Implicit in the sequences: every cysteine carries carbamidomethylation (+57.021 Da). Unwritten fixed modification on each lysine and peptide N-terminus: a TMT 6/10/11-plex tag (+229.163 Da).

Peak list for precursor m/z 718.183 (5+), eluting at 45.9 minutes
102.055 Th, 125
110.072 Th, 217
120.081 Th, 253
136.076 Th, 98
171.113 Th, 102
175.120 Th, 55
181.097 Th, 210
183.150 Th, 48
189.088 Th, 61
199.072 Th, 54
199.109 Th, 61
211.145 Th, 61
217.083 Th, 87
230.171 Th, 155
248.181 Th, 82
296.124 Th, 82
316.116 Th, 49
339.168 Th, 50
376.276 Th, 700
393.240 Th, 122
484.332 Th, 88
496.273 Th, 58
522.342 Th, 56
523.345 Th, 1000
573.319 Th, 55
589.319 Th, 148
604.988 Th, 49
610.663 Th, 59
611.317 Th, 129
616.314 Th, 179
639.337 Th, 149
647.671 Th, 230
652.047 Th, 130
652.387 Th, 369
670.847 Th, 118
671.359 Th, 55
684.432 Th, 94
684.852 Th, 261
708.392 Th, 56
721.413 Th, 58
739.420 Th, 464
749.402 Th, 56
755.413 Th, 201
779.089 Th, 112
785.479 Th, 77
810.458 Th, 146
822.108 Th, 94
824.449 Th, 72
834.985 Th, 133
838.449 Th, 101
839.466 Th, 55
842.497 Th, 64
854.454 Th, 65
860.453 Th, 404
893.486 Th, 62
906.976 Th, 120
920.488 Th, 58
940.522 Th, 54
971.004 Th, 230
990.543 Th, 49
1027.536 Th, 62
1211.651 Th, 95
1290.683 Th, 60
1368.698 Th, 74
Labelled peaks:
* 102.06 = Imm-E
* 110.07 = Imm-H
* 120.08 = Imm-F
* 171.11 = internal PT-CO
* 181.10 = internal PT-H2O
* 183.15 = internal PL-CO
* 189.09 = internal SE-CO
* 199.07 = internal SE-H2O
* 199.11 = internal PT
* 211.15 = internal PL
* 217.08 = internal SE
* 230.17 = whole tag
* 316.12 = internal AED
* 376.28 = y1
* 496.27 = y7-NH3²⁺
* 523.35 = y2
* 573.32 = internal PPLHQ
* 589.32 = b3
* 604.99 = b14³⁺
* 611.32 = b9²⁺
* 639.34 = internal PLLAED
* 647.67 = b15³⁺
* 652.39 = y3
* 684.85 = b10²⁺
* 721.41 = y4-H2O
* 739.42 = y4
* 755.41 = b18³⁺
* 779.09 = b19³⁺
* 810.46 = y5
* 822.11 = b20³⁺
* 838.45 = b13²⁺
* 860.45 = b21³⁺
* 893.49 = y6-H2O
* 906.98 = b14²⁺
* 940.52 = b6
* 971.00 = b15²⁺
* 990.54 = y7-H2O
* 1027.54 = b7
* 1368.70 = b10
Assignment: FPDHTLSHGFPPLHQPLLAEDPTASEFK
ID confidence: firm, 99%
Modified residues: only the fixed ones | Elemental formula: C161[13C]8H250N38[15N]2O46 | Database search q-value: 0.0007 | Observed mass: 3585.879 Da

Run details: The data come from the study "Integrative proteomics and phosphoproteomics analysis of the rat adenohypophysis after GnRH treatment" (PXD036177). Taxon: Rattus norvegicus. Recorded for this sample: material: adenohypophysis; multiplexed conditions: negative control and GnRH (gonadorelin) treated. Peptides were generated by digestion with trypsin. Instrument: Q Exactive HF; fragmentation: HCD.